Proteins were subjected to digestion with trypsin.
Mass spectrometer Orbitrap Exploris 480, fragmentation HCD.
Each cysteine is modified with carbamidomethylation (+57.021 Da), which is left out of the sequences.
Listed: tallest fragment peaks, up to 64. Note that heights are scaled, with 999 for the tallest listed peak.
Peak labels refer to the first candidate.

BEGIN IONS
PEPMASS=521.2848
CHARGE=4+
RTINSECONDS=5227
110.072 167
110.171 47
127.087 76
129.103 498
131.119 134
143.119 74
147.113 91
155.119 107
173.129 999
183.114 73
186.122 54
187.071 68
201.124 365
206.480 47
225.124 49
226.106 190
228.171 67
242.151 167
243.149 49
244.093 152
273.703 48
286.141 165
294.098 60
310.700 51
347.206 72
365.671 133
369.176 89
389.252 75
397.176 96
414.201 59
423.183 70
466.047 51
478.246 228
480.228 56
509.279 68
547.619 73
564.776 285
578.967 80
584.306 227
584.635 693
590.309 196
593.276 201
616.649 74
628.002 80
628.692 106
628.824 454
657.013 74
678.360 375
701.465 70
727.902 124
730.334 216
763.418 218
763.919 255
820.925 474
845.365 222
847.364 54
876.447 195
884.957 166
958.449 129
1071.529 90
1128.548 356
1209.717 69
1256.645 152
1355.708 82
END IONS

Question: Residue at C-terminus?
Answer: Arginine, R.

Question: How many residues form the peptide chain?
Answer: 19 residues in total.

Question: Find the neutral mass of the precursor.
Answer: Applying (m/z − 1.00728) × 4 yields 2081.110 Da.

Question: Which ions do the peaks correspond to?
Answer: y3 at 347.206, y4 at 478.246, y5 at 593.276, y6 at 730.334, y6^2+ at 365.671, y7 at 845.365, y7^2+ at 423.183, y8 at 958.449, y9 at 1071.529, y10 at 1128.548, y10^2+ at 564.776, y11 at 1256.645, y11^2+ at 628.824, y12 at 1355.708, y12^2+ at 678.360, y13^2+ at 727.902, y14^2+ at 763.418, y14^3+ at 509.279, y15^2+ at 820.925, y15^3+ at 547.619, y16^2+ at 884.957, y16^3+ at 590.309, y17^3+ at 628.002, y18^3+ at 657.013, b2 at 201.124, y16-17^2+ at 876.447, b2-18 at 183.114, a2 at 173.129, int(DA) at 187.071, int(VK) at 228.171, int(LQ) at 242.151, int(QD) at 244.093, int(DAV) at 286.141, int(QDAV) at 414.201, immonium H at 110.072, y14^2+ M+1 at 763.919

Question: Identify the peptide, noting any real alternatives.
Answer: LSLQDAVVKGLIDHDMATR, probability 99%